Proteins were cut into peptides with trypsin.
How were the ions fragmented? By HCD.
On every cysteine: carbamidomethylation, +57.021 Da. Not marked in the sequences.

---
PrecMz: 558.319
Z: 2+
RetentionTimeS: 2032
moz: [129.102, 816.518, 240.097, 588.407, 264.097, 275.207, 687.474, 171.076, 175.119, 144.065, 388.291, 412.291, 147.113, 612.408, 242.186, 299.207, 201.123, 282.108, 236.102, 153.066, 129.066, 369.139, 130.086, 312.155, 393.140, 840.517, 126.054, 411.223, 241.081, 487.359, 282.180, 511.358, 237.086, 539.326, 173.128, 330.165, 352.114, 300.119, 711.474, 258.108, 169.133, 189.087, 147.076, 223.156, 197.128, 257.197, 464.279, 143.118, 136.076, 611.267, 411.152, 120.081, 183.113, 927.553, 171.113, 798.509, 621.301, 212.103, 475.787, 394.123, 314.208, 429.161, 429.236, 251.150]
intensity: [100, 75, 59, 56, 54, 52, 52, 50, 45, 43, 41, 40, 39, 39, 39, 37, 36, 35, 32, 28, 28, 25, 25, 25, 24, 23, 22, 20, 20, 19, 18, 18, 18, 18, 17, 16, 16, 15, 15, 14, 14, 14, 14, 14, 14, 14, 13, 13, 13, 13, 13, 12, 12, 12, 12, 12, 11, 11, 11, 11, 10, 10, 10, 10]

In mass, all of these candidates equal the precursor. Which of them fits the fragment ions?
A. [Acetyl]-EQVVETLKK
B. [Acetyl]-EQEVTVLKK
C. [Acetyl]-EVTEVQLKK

Answer: B
Tally of matched b and y ions: 5 for A, 9 for B and 3 for C.

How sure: 99%
What each peak is: y1-H2O 129.102; y1-NH3 130.086; a1 144.065; y1 147.113; y2-H2O 257.197; y2 275.207; b2-H2O 282.108; b2 300.119; EVT-H2O internal 312.155; TVL internal 314.208; EVT internal 330.165; y3 388.291; b3-H2O 411.152; b3 429.161; EVTV internal 429.236; y8-NH3++ 464.279; y4 487.359; y5 588.407; b5-H2O 611.267; y6 687.474; y7-H2O 798.509; y7 816.518; y8-NH3 927.553